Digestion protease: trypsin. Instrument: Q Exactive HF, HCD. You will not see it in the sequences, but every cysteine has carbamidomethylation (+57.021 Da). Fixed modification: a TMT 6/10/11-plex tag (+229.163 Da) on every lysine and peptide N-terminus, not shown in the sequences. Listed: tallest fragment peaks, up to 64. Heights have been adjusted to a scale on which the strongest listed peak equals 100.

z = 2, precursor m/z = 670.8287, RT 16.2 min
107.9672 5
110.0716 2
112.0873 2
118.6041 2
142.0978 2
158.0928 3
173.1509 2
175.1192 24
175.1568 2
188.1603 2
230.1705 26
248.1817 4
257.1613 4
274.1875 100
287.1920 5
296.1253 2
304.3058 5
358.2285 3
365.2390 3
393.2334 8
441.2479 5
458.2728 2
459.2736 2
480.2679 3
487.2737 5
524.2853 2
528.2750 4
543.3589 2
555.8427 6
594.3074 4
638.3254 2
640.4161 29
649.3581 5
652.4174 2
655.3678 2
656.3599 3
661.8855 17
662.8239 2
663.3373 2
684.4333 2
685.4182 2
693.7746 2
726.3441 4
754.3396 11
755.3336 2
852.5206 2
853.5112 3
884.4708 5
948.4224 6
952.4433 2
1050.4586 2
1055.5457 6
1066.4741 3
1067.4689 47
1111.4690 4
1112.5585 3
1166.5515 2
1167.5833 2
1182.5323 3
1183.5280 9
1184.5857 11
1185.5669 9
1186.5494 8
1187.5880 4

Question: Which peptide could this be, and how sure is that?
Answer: YSNCPTDVR [0.99]

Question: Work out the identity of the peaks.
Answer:
imm(R-17): 112.0873
y1-17: 158.0928
y1: 175.1192
whole tag: 230.1705
y2-17: 257.1613
y2: 274.1875
a1: 365.2390
b1: 393.2334
b2: 480.2679
b3: 594.3074
a4: 726.3441
b4: 754.3396
y8: 948.4224
b6: 952.4433
b7: 1067.4689

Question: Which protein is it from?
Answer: Origin recognition complex subunit 4 (Orc4, Q6P9Z8), residues 416 to 424.